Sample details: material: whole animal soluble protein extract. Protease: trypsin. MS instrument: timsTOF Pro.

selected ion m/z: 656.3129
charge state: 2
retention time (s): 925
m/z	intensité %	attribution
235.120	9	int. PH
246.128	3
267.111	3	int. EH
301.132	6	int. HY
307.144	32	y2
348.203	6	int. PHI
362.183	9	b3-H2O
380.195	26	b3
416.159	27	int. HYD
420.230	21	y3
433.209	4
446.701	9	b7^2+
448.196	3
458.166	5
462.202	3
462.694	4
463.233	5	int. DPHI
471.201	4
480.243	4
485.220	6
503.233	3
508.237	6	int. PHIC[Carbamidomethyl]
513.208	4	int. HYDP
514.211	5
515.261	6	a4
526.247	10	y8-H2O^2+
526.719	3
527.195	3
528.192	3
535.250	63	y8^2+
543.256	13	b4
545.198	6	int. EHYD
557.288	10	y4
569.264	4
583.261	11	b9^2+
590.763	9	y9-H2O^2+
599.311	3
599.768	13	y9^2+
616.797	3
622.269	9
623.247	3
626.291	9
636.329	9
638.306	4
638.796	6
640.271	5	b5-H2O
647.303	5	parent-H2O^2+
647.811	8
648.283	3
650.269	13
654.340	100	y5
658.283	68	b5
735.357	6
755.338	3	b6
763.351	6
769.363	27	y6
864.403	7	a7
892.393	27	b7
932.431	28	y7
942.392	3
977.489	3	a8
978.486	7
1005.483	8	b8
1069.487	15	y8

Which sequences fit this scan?
* LEHYDPHIC[Carbamidomethyl]K | very high

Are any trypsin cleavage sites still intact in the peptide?
Zero.

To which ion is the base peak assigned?
That peak, m/z 654.340, is y5: the last 5 residues (PHICK), charge 1+.

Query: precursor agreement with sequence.
Since the calculated m/z is 656.3112, the error works out to +2.7 ppm.